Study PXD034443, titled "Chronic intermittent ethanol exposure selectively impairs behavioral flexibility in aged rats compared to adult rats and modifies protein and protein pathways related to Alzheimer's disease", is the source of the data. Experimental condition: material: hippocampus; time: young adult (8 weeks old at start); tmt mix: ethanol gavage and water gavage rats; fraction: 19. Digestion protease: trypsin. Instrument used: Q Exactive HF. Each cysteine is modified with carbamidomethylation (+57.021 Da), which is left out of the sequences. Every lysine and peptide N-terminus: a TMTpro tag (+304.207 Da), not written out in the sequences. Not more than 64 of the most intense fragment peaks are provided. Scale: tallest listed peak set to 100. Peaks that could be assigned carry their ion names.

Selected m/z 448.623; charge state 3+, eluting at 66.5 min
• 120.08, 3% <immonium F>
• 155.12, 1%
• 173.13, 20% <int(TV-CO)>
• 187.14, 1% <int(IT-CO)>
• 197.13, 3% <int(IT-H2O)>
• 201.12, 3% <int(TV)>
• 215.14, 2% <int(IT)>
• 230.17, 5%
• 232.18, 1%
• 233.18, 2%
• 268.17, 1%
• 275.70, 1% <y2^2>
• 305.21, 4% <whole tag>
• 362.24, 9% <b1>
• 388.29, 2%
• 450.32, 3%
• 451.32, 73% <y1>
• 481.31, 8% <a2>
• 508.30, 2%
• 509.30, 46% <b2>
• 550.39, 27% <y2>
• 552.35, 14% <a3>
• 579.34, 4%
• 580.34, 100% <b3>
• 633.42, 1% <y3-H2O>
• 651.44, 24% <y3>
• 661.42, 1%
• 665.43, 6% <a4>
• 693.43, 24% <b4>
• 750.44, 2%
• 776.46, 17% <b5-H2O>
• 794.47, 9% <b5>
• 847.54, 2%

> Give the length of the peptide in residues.
7 residues in total.

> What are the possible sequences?
GFAITVK
How sure: high, 99%
Runners-up: none in contention

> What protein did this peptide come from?
1-acyl-sn-glycerol-3-phosphate acyltransferase delta (Agpat4, Q924S1), residues 210 to 216.